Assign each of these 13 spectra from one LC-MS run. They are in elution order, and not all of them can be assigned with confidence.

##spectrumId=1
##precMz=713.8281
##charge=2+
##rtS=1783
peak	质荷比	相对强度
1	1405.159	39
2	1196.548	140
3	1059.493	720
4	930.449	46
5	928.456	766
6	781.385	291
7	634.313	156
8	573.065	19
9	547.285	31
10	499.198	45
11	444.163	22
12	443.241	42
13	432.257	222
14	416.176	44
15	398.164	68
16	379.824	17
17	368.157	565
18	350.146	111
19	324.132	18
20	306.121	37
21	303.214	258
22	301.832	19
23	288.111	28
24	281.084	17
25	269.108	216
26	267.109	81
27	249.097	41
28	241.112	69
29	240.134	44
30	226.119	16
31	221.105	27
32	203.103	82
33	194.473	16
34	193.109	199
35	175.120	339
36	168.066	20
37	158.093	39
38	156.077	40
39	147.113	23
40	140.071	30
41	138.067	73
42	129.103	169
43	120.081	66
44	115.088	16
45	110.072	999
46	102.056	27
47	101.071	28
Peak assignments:
y1 +R 175.120
y2 +K 303.214
y3 +E 432.257
y4 +D 547.285
y5 +S 634.313
y6 +F 781.385
y7 +F 928.456
y8 +M 1059.493
y9 +H 1196.548
b3 +TEH 368.157
b4 +M 499.198
y1-NH3 158.093
b3-H2O 350.146
a2 203.103
internal-HM-CO 241.112
internal-EH-H2O 249.097
internal-EH 267.109
internal-HM 269.108
internal-HMF 416.176
E immonium 102.056
H immonium 110.072
F immonium 120.081
Putative IDs:
  TEHMFFSDEKR, probability 99%
Intensity explained: 83%; Order taken from the database: T1-E2

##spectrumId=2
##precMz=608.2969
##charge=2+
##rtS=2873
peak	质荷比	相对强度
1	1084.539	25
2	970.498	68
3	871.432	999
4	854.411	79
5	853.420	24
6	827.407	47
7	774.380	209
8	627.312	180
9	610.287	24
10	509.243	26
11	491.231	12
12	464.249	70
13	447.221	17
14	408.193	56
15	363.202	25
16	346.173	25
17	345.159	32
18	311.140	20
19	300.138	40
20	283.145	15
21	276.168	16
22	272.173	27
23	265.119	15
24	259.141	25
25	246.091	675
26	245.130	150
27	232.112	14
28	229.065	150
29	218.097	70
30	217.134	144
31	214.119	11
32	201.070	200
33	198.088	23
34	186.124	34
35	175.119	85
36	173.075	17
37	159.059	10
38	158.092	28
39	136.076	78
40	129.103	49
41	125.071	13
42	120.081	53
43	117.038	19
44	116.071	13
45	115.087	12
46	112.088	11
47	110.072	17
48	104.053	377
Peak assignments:
y1 +R 175.119
y2 +T 276.168
y3 +S 363.202
y4 +T 464.249
y5 +Y 627.312
y6 +F 774.380
y7 +P 871.432
y8 +V 970.498
y9 +N 1084.539
b2 +MN 246.091
b3 +V 345.159
y1-NH3 158.092
y2-NH3 259.141
y3-NH3 346.173
y4-NH3 447.221
y5-NH3 610.287
y7-H2O 853.420
y7-NH3 854.411
b2-NH3 229.065
a2 218.097
internal-NV-CO 186.124
internal-NV 214.119
internal-PF-CO 217.134
internal-PF 245.130
internal-YT 265.119
internal-FY-CO 283.145
internal-FY 311.140
internal-PFY 408.193
internal-PFYT 509.243
M immonium 104.053
R-NH3 immonium 112.088
F immonium 120.081
Y immonium 136.076
Putative IDs:
  MNVPFYTSTR, probability 99%
Intensity explained: 88%; Order taken from the database: none

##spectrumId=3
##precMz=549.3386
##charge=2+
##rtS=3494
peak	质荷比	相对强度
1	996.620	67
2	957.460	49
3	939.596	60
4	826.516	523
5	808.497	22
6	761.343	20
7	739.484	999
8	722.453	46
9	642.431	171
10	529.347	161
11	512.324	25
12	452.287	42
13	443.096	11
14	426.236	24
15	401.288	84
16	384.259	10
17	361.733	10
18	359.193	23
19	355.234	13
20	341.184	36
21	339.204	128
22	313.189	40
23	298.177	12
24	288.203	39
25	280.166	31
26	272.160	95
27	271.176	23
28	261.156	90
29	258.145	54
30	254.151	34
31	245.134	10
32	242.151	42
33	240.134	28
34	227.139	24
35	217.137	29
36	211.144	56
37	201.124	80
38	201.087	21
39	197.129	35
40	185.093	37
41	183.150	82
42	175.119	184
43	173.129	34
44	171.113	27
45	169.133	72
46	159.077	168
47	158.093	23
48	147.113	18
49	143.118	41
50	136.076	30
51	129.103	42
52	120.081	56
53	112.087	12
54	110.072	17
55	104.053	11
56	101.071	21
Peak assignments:
y1 +R 175.119
y2 +I 288.203
y3 +L 401.288
y4 +Q 529.347
y5 +L 642.431
y6 +P 739.484
y7 +S 826.516
y8 +L 939.596
y9 +G 996.620
b2 +TG 159.077
b3 +L 272.160
b4 +S 359.193
y1-NH3 158.093
y2-NH3 271.176
y3-NH3 384.259
y4-NH3 512.324
y6-NH3 722.453
y6-NH3²⁺ 361.733
y7-H2O 808.497
b3-H2O 254.151
b4-H2O 341.184
internal-GL-CO 143.118
internal-GL 171.113
internal-LS-CO 173.129
internal-PL-CO 183.150
internal-SP 185.093
internal-LS 201.124
internal-PL 211.144
internal-GLS-H2O 240.134
internal-LQ 242.151
internal-GLS 258.145
internal-LSP-H2O 280.166
internal-LSP 298.177
internal-PLQ 339.204
internal-LQL 355.234
internal-SPLQ 426.236
internal-PLQL 452.287
Q immonium 101.071
R-NH3 immonium 112.087
Putative IDs:
  TGLSPLQLIR, probability 99%
Intensity explained: 86%; Order taken from the database: none

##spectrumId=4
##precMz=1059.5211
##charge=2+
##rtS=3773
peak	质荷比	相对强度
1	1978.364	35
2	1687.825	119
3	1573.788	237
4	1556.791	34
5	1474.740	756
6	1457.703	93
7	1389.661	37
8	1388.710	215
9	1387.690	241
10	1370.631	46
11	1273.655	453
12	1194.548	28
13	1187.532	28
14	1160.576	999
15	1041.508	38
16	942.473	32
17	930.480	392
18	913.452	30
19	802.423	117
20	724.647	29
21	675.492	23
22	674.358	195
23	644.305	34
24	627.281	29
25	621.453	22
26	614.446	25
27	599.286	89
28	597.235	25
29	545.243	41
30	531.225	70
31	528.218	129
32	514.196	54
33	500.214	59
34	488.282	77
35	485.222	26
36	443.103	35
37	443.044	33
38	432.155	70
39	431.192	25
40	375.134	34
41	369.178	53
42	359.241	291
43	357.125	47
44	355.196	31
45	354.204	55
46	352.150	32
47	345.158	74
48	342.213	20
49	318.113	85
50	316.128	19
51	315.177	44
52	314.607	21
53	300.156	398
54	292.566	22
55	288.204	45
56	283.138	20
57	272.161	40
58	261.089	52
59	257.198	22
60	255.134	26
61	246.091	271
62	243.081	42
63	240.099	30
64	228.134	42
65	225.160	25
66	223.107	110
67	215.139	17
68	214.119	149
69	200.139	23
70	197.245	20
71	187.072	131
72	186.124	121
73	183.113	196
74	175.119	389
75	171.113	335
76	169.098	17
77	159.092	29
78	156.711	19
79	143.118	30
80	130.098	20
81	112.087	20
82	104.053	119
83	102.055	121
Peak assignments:
y1 +R 175.119
y2 +L 288.204
y3 +A 359.241
y4 +E 488.282
y5 +W 674.358
y6 +Q 802.423
y7 +Q 930.480
y9 +TE 1160.576
y10 +L 1273.655
y11 +N 1387.690
y12 +S 1474.740
y13 +V 1573.788
y14 +N 1687.825
b2 +IG 171.113
b3 +E 300.156
b4 +M 431.192
b5 +N 545.243
b6 +V 644.305
y3-NH3 342.213
y7-NH3 913.452
y12-NH3 1457.703
y13-NH3 1556.791
b5-NH3 528.218
b6-NH3 627.281
b10-H2O 1041.508
a2 143.118
a3 272.161
internal-NV-CO 186.124
internal-GE 187.072
internal-NL-CO 200.139
internal-NV 214.119
internal-LT 215.139
internal-NL 228.134
internal-EM-H2O 243.081
internal-MN 246.091
internal-EM 261.089
internal-WE 316.128
internal-GEM 318.113
internal-MNV 345.158
internal-EMN-H2O 357.125
internal-EMN 375.134
internal-GEMN 432.155
E immonium 102.055
M immonium 104.053
R-NH3 immonium 112.087
W immonium 159.092
Putative IDs:
  IGEMNVSNLTEQQWEALR, probability 99%
Intensity explained: 81%; Order taken from the database: I1-G2, T10-E11

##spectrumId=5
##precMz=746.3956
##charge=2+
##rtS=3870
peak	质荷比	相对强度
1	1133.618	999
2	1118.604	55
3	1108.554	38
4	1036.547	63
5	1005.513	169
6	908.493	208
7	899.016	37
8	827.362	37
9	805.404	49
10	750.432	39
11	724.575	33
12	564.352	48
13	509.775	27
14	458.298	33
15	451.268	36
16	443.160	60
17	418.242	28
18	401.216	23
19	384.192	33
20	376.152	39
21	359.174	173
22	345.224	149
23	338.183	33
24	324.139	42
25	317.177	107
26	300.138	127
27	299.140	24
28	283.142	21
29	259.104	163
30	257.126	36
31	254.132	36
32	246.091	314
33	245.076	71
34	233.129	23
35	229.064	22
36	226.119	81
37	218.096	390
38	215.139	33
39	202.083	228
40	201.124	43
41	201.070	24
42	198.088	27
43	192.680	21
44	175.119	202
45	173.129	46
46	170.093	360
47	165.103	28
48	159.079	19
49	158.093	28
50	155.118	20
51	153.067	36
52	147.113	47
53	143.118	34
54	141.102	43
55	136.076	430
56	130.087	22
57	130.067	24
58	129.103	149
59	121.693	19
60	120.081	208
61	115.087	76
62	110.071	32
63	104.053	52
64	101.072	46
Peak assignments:
y1 +R 175.119
y2 +Y 338.183
y3 +L 451.268
y4 +I 564.352
y5 +W 750.432
y7 +GT 908.493
y9 +PQ 1133.618
b2 +NM 246.091
b3 +L 359.174
y1-NH3 158.093
y8-H2O²⁺ 509.775
b2-NH3 229.064
a2 218.096
internal-GT 159.079
internal-PQ 226.119
internal-PQG 283.142
internal-PQGT 384.192
Q immonium 101.072
M immonium 104.053
Y immonium 136.076
Putative IDs:
  NMLPQGTWILYR, probability 99%
Intensity explained: 52%; Order taken from the database: N1-M2, P4-Q5, G6-T7

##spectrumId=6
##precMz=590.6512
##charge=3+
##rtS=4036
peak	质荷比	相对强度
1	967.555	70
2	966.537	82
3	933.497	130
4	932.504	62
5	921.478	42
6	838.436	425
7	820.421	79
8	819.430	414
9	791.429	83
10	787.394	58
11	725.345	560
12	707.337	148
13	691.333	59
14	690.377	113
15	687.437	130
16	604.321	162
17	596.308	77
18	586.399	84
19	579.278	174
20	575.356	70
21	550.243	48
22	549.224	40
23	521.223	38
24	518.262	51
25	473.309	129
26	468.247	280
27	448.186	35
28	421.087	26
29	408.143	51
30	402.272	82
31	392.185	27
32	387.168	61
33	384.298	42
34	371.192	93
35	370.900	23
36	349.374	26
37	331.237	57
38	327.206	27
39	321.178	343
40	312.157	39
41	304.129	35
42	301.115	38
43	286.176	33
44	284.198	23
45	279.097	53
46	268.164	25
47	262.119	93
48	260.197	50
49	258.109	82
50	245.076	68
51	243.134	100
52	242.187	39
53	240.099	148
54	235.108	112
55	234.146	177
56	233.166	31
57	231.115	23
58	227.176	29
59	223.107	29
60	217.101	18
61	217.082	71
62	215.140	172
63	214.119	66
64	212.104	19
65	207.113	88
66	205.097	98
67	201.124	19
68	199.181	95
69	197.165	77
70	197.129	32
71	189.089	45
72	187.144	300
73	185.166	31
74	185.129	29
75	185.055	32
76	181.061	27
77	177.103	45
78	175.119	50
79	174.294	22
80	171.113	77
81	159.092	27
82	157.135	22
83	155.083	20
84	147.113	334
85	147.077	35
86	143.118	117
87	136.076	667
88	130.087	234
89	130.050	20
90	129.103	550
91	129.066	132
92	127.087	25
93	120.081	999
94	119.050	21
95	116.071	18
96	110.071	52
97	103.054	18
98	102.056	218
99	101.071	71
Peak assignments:
y1 +K 147.113
y2 +S 234.146
y3 +S 321.178
y4 +F 468.247
y5 +Q 596.308
y6 +E 725.345
y7 +I 838.436
b2 +KI 242.187
b5 +GLY 575.356
b6 +D 690.377
b7 +E 819.430
b8 +I 932.504
y1-H2O 129.103
y1-NH3 130.087
y5-NH3 579.278
y6-H2O 707.337
y7-H2O 820.421
y8-H2O 933.497
a7 791.429
internal-IG-CO 143.118
internal-IG 171.113
internal-II-CO 199.181
internal-FS-CO 207.113
internal-EI-CO 215.140
internal-DE-CO 217.082
internal-II 227.176
internal-FS 235.108
internal-EQ-H2O 240.099
internal-EI 243.134
internal-DE 245.076
internal-EQ 258.109
internal-YD 279.097
internal-IGL 284.198
internal-IEQ 371.192
internal-LYD 392.185
internal-YDE 408.143
internal-IEQF 518.262
internal-LYDE 521.223
Q immonium 101.071
E immonium 102.056
F immonium 120.081
Y immonium 136.076
Putative IDs:
  KIGLYDEIIEQFSSK, probability 99%
Intensity explained: 72%; Order taken from the database: K1-I2, G3-Y5
Looks chimeric with: FGGADTLATSYTLAAALK, 3+, precursor 590.98. Ions: b2 205.097, y2 260.197, b3 262.119, y3 331.237, y4 402.272, b5 448.186, y5 473.309, y6 586.399

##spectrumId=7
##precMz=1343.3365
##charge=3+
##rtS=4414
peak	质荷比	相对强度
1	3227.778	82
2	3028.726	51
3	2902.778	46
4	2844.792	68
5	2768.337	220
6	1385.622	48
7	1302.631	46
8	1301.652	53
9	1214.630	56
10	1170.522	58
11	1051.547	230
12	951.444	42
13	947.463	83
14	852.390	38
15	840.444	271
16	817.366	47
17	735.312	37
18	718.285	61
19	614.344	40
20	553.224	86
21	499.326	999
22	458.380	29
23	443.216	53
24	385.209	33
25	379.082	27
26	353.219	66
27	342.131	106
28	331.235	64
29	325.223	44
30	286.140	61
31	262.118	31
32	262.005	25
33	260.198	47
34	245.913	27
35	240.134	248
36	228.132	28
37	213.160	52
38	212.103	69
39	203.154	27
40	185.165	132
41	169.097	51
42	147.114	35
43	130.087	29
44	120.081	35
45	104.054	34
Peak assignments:
y1 +K 147.114
y2 +L 260.198
y3 +A 331.235
y5 +PA 499.326
y6 +D 614.344
y8 +PE 840.444
y10 +PN 1051.547
y12 +SY 1301.652
y25 2768.337
b2 +VL 213.160
b4 +GD 385.209
b9 947.463
y1-NH3 130.087
b8-NH3 817.366
a2 185.165
internal-PA 169.097
internal-PN 212.103
internal-PAA 240.134
internal-FN 262.118
internal-LGD 286.140
internal-EPD 342.131
internal-PAAL 353.219
internal-PNPED 553.224
M immonium 104.054
F immonium 120.081
Putative IDs:
  VLGDMGFNILTVPEQREPDGNFPTVSYPNPEDPAALK, probability 90%
Intensity explained: 78%; Order taken from the database: V1-L2, G3-D4, M5-I9, L10-V12, P13-V25, S26-Y27, P28-N29, P30-E31, P33-A34

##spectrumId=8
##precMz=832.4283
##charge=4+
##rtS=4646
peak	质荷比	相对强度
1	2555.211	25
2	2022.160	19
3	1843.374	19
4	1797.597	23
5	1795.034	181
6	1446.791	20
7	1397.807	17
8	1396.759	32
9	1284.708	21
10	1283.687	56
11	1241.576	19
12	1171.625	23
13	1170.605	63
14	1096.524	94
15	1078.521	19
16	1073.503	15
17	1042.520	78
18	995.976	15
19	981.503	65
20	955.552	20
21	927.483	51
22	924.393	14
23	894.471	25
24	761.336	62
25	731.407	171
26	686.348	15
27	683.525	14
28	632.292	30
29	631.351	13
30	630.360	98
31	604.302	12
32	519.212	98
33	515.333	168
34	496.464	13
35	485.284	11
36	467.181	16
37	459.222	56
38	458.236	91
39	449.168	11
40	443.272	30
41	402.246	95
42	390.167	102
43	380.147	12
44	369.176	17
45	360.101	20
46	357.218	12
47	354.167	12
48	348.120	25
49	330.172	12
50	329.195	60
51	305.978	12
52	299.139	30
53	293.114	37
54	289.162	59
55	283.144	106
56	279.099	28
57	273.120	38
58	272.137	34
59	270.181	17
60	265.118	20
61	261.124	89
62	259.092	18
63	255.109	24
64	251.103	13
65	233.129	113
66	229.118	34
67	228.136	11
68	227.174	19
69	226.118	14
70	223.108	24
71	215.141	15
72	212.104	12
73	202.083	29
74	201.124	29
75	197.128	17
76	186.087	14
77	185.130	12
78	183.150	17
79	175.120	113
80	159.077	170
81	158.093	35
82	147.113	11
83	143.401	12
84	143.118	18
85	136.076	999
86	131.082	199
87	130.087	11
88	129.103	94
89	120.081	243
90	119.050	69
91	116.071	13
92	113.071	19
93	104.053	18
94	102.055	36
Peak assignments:
y1 +R 175.120
y3 +GP 329.195
y4 +E 458.236
y6 +ID 686.348
y8 +IQ 927.483
y9 +D 1042.520
y10 +K 1170.605
y11 +I 1283.687
y12 +I 1396.759
b2 +SA 159.077
y1-NH3 158.093
b3-H2O 212.104
b4-H2O 299.139
a2 131.082
E immonium 102.055
M immonium 104.053
Putative IDs:
  SAASNALDINKELDEDMLIIKDIQIDEGPR, probability 90%
Intensity explained: 21%; Order taken from the database: S1-A2, A3-L18, I23-Q24, I25-D26, G28-P29
Looks chimeric with: FYPYEELEYYDSYTDILNR, 3+, precursor 831.71. Ions: y2 289.162, y3 402.246, y4 515.333, y5 630.360, y6 731.407, y7 894.471, y8 981.503, y9 1096.524

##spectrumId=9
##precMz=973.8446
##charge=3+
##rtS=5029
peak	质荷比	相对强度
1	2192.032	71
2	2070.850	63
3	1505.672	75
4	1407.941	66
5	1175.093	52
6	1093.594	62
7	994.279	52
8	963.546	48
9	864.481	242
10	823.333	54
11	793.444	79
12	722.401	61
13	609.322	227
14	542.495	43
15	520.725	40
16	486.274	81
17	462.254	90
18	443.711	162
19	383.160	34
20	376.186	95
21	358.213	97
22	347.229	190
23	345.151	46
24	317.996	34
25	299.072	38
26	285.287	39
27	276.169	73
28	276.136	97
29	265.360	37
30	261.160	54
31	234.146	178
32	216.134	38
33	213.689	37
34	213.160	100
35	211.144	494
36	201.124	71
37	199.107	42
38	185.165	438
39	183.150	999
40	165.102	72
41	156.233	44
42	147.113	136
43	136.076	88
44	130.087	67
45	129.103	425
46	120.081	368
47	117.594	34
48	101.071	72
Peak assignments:
y1 +K 147.113
y2 +S 234.146
y3 +L 347.229
y4 +D 462.254
y5 +F 609.322
y6 +L 722.401
y7 +A 793.444
y8 +A 864.481
y9 +V 963.546
b2 +IV 213.160
y1-H2O 129.103
y1-NH3 130.087
y2-H2O 216.134
a2 185.165
internal-PIF 358.213
internal-LFD 376.186
internal-PIFQ 486.274
Q immonium 101.071
F immonium 120.081
Y immonium 136.076
Putative IDs:
  IVPIFQSTTFKYDTADEVAALFDLSK, probability 90%
Intensity explained: 51%; Order taken from the database: I1-V2, P3-E17

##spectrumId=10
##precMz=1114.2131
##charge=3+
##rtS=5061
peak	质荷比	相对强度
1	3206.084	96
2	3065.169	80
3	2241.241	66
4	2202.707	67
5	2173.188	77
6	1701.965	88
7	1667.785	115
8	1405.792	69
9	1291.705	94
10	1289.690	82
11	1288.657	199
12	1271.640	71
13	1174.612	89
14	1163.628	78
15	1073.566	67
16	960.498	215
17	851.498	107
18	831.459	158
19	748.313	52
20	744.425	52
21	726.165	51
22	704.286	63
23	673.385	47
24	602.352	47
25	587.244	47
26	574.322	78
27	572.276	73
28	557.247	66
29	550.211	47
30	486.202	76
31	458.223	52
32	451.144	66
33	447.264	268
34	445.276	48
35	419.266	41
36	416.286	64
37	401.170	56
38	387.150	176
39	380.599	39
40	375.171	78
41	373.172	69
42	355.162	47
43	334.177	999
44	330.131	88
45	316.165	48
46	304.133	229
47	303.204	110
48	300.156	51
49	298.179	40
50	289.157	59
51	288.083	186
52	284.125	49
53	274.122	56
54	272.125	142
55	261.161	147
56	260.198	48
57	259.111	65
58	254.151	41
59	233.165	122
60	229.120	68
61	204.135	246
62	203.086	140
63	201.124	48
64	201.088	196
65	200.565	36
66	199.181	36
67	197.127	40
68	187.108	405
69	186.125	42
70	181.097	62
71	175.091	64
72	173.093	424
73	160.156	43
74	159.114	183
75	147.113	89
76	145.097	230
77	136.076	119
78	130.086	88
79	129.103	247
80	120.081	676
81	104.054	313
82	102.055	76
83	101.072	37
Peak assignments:
y1 +K 147.113
y2 +G 204.135
y3 +V 303.204
y4 +L 416.286
y6 +AD 602.352
y7 +A 673.385
y11 1163.628
y12 +K 1291.705
y16 1701.965
y16²⁺ 851.498
b2 +TA 173.093
b3 +M 304.133
b4 +A 375.171
b7 +EAE 704.286
y1-H2O 129.103
y1-NH3 130.086
y2-H2O 186.125
y2-NH3 187.108
y22-H2O²⁺ 1174.612
b5-H2O 486.202
b6-H2O 557.247
a2 145.097
internal-AEA 272.125
internal-AMA 274.122
internal-GDD 288.083
internal-AEV 300.156
internal-EAE 330.131
internal-VGDD 387.150
internal-AEAE 401.170
internal-YGDD 451.144
E immonium 102.055
M immonium 104.054
F immonium 120.081
Y immonium 136.076
Putative IDs:
  TAMAEAEVGDDVYGDDPTVIKLETFAADLVGK, probability 90%
Intensity explained: 51%; Order taken from the database: T1-A2, E5-E7, V8-D16, P17-I20, L22-F25, A27-D28
Looks chimeric with: SVFLIDTYNTLESGIENAIK, 2+, precursor 1114.08. Ions: y2 260.198, b3 334.177, y4 445.276, b4 447.264, y5 574.322, y7 744.425, y8 831.459, y9 960.498

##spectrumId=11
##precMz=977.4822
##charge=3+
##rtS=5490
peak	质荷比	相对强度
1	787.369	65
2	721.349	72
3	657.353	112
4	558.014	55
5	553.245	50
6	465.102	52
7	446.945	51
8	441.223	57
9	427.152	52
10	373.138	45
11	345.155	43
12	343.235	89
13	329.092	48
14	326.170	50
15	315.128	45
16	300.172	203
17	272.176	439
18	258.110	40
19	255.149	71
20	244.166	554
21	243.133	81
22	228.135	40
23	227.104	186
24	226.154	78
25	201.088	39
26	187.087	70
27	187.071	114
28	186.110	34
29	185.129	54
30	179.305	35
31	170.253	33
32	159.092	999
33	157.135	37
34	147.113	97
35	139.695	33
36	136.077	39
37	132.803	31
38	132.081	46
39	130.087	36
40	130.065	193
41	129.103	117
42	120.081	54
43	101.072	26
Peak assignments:
y1 +K 147.113
y2 +P 244.166
y3 +V 343.235
y6 +GEQ 657.353
b2 +WI 300.172
y1-H2O 129.103
y1-NH3 130.087
y2-H2O 226.154
a2 272.176
internal-EG 187.071
internal-PE 227.104
internal-LN 228.135
internal-LE 243.133
internal-EQ 258.110
internal-WGT 345.155
internal-NEE 373.138
Q immonium 101.072
F immonium 120.081
W immonium 159.092
Putative IDs:
  WILETFPEWGTWLNEEIEGEQVPK, probability 60%

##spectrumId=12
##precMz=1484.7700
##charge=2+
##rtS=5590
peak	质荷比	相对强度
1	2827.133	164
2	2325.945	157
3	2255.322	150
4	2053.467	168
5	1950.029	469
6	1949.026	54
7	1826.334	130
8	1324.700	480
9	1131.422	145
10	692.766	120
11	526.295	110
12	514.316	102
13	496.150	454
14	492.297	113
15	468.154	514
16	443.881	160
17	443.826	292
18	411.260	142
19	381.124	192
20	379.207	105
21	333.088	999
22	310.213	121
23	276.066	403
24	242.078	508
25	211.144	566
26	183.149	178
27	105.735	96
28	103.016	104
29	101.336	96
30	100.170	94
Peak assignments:
y3 +FGR 379.207
y4 +L 492.297
y12 1324.700
y18 1950.029
b2 +DC[+57.0215] 276.066
b3 +G 333.088
b4 +Y 496.150
a4 468.154
internal-IP-CO 183.149
internal-IP 211.144
internal-PLV 310.213
internal-C[+57.0215]GY 381.124
internal-PLVT 411.260
Putative IDs:
  DC[+57.0215]GYIPLVTPTSQIVGTQSVFNVLFGR, probability 90%
Intensity explained: 64%; Order taken from the database: D1-C2, I5-T9, P10-V15, G16-V23, F25-R27

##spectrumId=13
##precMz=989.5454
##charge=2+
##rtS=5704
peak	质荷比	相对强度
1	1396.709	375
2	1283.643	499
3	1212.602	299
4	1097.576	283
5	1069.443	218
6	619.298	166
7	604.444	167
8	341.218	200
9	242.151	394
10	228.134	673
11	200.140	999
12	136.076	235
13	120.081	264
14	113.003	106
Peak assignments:
y10 1097.576
y11 +D 1212.602
y12 +A 1283.643
y13 +L 1396.709
b2 +NI 228.134
b3 +I 341.218
a2 200.140
internal-IQ 242.151
Y immonium 136.076
Putative IDs:
  NIIQLLADYGANIAGLYR, probability 90%
Intensity explained: 81%; Order taken from the database: N1-I2, Q4-L5, Y9-R18

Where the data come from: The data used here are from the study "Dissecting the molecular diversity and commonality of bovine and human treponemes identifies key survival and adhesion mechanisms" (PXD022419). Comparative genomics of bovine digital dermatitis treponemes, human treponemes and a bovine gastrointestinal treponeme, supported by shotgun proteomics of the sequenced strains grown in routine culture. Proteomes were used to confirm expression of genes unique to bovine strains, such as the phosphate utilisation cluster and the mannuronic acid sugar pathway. Conditions of this sample: material: cell pellet. The proteins were cleaved with trypsin. Instrument = Q Exactive.